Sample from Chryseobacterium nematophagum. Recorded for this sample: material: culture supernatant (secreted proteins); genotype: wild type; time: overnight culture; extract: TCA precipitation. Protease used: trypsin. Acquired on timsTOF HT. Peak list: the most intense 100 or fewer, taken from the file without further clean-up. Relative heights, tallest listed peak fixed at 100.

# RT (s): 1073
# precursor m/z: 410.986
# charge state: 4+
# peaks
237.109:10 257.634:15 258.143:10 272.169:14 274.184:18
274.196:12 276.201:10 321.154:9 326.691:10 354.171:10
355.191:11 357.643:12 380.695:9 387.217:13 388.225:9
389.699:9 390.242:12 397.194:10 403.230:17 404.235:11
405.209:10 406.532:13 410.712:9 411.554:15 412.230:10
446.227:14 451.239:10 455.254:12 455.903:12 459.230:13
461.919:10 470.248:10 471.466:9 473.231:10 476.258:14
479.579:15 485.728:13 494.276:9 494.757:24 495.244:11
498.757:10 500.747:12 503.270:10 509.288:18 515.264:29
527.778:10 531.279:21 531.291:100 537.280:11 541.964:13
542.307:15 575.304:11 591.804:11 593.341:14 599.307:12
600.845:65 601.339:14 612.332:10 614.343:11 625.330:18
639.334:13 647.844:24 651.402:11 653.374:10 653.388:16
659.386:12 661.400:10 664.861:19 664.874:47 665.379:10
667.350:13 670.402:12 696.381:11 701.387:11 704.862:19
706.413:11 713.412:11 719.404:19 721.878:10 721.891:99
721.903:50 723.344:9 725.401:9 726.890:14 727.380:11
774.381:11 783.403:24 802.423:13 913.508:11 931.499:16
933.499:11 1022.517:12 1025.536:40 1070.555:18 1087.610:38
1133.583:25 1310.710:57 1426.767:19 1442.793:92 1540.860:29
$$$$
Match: VVNQIRGTNKQEVR
ID confidence: almost certain, 99%
PTMs: none; Chemical formula: C68H121N25O22; Intensity explained: 31%; Bond coverage: 10 of 13; Protein: T9SS C-terminal target domain-containing protein (D1632_04965, A0A3M7LFJ5); Organism: Chryseobacterium nematophagum; Residues the ladder does not order: G7-T8, V13-R14
Ion assignments: 274.184 y2, 403.230 y3, 531.291 y4, 659.386 y5, 387.217 y6^2, 931.499 y8, 1087.610 y9, 600.845 y10^2, 664.874 y11^2, 1442.793 y12, 721.891 y12^2, 257.634 y4-NH3^2, 725.401 b13-NH3^2, 665.379 y11^2 M+1